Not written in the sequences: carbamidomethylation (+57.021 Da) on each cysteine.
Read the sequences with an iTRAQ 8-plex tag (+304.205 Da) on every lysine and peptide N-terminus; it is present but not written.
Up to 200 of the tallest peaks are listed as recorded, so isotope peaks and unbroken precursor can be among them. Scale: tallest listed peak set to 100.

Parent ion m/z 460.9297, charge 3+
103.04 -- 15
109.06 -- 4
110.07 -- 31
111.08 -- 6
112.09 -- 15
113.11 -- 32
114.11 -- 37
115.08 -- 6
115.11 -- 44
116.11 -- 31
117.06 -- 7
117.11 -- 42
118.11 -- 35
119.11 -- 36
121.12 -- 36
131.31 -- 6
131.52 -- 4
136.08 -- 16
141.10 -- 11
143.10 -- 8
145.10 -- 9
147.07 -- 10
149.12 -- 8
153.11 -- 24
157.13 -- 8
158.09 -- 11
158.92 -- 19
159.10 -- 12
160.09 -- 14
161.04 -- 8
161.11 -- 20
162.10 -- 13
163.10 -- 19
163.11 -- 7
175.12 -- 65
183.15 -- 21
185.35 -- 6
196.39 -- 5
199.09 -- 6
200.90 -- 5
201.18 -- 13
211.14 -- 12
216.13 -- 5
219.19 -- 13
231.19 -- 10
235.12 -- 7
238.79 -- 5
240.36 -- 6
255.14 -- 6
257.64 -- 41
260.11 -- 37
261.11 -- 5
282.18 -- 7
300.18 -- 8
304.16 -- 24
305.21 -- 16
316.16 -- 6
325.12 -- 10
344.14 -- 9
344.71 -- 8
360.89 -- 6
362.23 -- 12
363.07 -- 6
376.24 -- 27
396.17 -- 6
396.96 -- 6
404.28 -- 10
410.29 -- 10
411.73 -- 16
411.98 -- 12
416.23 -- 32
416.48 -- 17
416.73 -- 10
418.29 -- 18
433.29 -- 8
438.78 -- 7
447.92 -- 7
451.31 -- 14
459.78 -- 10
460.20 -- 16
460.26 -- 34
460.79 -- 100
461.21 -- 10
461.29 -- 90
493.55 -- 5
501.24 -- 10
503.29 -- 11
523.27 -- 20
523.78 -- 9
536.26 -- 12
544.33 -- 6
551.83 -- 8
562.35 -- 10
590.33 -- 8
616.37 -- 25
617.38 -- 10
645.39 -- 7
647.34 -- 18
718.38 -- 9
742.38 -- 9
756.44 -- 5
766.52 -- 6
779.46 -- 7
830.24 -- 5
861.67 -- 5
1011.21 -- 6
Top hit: LSGTAGSGATVR
P(correct): 99%
Runners-up: n/a
Molecular formula: C50[13C]7H101N18[15N]O20
Monoisotopic mass: 1379.7675 Da
Precursor error: -0.2 ppm
Matched intensity: 29%
Cleavages seen: 7 of 11
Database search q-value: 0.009
Organism: Phaeodactylum tricornutum
Order not shown by the fragments: S2-G3, G8-V11
Assigned peaks: 175.12: y1, 115.11: reporter, 117.11: reporter, 114.11: reporter, 119.11: reporter, 121.12: reporter, 118.11: reporter, 113.11: reporter, 116.11: reporter, 418.29: b1, 647.34: y7, 112.09: imm(R-17), 158.09: y1-17, 503.29: y5, 562.35: b3, 718.38: y8, 590.33: y6, 645.39: b4-18, 544.33: b3-18

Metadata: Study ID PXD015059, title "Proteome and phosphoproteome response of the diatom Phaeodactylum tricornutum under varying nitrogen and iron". The origin of the sample is Phaeodactylum tricornutum. Proteins were subjected to digestion with trypsin. Tandem mass spectra were obtained on LTQ Orbitrap Velos.